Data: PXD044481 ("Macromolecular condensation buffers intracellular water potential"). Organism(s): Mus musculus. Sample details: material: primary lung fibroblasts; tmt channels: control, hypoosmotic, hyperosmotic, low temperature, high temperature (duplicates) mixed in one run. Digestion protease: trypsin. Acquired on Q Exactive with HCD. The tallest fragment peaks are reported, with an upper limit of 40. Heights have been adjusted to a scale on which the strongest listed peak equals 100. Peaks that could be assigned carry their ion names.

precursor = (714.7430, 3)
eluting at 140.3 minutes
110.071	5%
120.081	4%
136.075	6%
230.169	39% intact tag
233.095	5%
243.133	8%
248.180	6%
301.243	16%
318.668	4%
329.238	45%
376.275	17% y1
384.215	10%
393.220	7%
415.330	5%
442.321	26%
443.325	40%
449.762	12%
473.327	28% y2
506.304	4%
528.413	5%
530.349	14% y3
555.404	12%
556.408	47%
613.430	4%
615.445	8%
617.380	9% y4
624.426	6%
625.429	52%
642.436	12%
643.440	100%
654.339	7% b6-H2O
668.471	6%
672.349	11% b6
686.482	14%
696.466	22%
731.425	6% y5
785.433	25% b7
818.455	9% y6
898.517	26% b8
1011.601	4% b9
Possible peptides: {"[TMT6plex]-GPGGSSLLIEALSNSGPK[TMT6plex]": "99%"}
Precursor mass error: -1.2 ppm | Intensity explained: 28% | Backbone bonds with an ion: 10 of 17 | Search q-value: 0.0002 | From protein: Translational activator of cytochrome c oxidase 1 (Taco1, Q8K0Z7) | Location: 139-156 | Protein's organism: Mus musculus